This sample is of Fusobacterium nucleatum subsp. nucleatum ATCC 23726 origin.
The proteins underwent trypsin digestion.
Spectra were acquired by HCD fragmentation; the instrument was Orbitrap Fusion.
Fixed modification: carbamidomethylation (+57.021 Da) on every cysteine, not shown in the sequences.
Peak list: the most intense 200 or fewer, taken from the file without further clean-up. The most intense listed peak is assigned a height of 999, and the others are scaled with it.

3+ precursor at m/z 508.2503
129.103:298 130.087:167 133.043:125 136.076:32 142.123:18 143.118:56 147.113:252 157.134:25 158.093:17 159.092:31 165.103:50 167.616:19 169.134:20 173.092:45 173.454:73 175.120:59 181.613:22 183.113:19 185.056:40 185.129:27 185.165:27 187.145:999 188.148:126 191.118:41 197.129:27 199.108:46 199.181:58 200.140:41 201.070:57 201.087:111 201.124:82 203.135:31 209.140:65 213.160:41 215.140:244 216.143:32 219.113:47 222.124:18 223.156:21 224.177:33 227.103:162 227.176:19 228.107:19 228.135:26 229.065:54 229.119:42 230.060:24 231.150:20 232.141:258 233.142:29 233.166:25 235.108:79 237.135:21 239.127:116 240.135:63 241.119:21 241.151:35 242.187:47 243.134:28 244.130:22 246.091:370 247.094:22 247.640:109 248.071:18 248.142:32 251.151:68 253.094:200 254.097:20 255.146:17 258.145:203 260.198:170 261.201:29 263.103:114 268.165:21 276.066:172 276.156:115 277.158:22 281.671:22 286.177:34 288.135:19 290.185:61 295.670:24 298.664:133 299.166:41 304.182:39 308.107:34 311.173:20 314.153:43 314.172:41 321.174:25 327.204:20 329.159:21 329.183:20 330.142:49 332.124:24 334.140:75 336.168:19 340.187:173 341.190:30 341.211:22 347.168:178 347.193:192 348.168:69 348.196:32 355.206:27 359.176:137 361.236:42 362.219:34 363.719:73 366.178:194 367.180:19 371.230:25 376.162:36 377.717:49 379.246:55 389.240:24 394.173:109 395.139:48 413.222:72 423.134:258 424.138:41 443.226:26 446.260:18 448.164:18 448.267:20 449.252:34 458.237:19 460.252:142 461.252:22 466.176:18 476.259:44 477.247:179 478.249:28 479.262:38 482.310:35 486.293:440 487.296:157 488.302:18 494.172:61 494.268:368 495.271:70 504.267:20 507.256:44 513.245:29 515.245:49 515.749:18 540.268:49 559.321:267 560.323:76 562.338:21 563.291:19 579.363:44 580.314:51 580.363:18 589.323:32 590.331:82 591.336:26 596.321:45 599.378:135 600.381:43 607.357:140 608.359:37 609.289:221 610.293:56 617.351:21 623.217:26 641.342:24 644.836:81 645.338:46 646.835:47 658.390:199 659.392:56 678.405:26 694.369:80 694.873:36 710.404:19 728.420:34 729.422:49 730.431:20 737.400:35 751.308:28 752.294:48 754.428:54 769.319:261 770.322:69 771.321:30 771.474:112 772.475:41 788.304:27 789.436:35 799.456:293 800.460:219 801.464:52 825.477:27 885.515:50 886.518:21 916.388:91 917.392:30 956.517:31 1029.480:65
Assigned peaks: 147.113 (y(1) +K), 276.156 (y(2) +E), 347.193 (y(3) +A), 609.289 (y(5) +DF), 769.319 (y(6) +C), 916.388 (y(7) +F), 242.187 (b(2) +KL), 379.246 (b(3) +H), 494.268 (b(4) +D), 247.640 (b(4)^2+), 607.357 (b(5) +L), 304.182 (b(5)^2+), 754.428 (b(6) +F), 377.717 (b(6)^2+), 1029.480 (b(8) +CD), 515.245 (b(8)^2+), 129.103 (y(1)-18), 130.087 (y(1)-17), 258.145 (y(2)-18), 329.183 (y(3)-18), 751.308 (y(6)-18), 752.294 (y(6)-17), 376.162 (y(6)-18^2+), 224.177 (b(2)-18), 361.236 (b(3)-18), 362.219 (b(3)-17), 181.613 (b(3)-17^2+), 476.259 (b(4)-18), 477.247 (b(4)-17), 239.127 (b(4)-17^2+), 590.331 (b(5)-17), 295.670 (b(5)-17^2+), 737.400 (b(6)-17), 579.363 (a(5)), 334.140 (DFA internal), 366.178 (LHD internal), 423.134 (FCD internal), 479.262 (LHDL internal), 494.172 (CDFA internal), 513.245 (HDLF internal), 133.043 (imm. C(cam)), 248.142 (b(4)^2+ M+1), 277.158 (y(2) M+1), 348.196 (y(3) M+1), 367.180 (LHD internal M+1), 424.138 (FCD internal M+1), 478.249 (b(4)-17 M+1), 495.271 (b(4) M+1), 515.749 (b(8)^2+ M+1), 580.363 (a(5) M+1), 591.336 (b(5)-17 M+1), 608.359 (b(5) M+1), 610.293 (y(5) M+1), 770.322 (y(6) M+1), 771.321 (y(6) M+2), 917.392 (y(7) M+1)
Best hit: KLHDLFCDFAEK
Chance of being right: 0.99
PTMs: only the fixed ones
Chemical formula: C69H103N17O20S
Calculated mass: 1521.7286 Da
Bond coverage: 10 of 11
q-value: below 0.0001
Protein: DUF4241 domain-containing protein (HMPREF0397_0599, D5RBL4)
Precursor neutral mass: 1521.729 Da
Residues whose order the peaks leave open: K1-L2
Looks chimeric with: TLAELPELK [z=2] - 215.140 (b(2)), 260.198 (y(2)), 286.177 (b(3)), 389.240 (y(3)), 486.293 (y(4)), 599.378 (y(5)), 728.420 (y(6)), 799.456 (y(7))